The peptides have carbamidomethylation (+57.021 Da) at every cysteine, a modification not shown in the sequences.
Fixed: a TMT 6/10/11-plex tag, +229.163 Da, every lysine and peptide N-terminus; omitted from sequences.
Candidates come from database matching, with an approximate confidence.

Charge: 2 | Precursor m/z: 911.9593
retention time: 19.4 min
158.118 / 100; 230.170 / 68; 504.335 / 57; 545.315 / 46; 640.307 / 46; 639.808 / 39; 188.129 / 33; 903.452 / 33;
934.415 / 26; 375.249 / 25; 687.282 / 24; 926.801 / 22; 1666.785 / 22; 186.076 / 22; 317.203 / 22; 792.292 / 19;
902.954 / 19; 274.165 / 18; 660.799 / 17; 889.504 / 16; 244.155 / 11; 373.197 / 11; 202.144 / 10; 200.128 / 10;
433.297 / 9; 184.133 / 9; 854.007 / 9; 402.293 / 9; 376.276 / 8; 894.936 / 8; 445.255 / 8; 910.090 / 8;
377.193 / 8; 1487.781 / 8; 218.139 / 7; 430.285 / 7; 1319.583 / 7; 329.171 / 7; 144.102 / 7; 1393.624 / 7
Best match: SIDNCDRNDAGK (99%)
Elemental formula: C67[13C]8H125N21[15N]2O27S; Error: -0.3 ppm; Cleavages seen: 7 of 11; Source protein: Titin (Ttn, A2ASS6); Peptide ends: one end was not made by the enzyme; Residues the ladder does not order: N4-D6, R7-D9
Assignments:
- 230.170: cleaved tag
- 317.203: b1
- 376.276: y1
- 402.293: a2
- 430.285: b2
- 433.297: y2
- 445.255: y6++
- 504.335: y3
- 545.315: b3
- 639.808: y9++
- 640.307: y9++ M+1
- 889.504: y6
- 902.954: p-H2O++
- 903.452: p-NH3++
- 934.415: b6
- 1319.583: b9
- 1393.624: y10

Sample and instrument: Organism of origin: Mus musculus. Sample conditions: strain: C57BL/6 background; material: tibialis anterior muscle; health: mixed: healthy and Duchenne muscular dystrophy models; time: 16 weeks of age; multiplexed genotypes: wild type, mdx, mdx52 (3 mice each); fraction: IEF fraction 38. Proteins were proteolysed with trypsin. The instrument was Q Exactive, and the fragmentation method was HCD.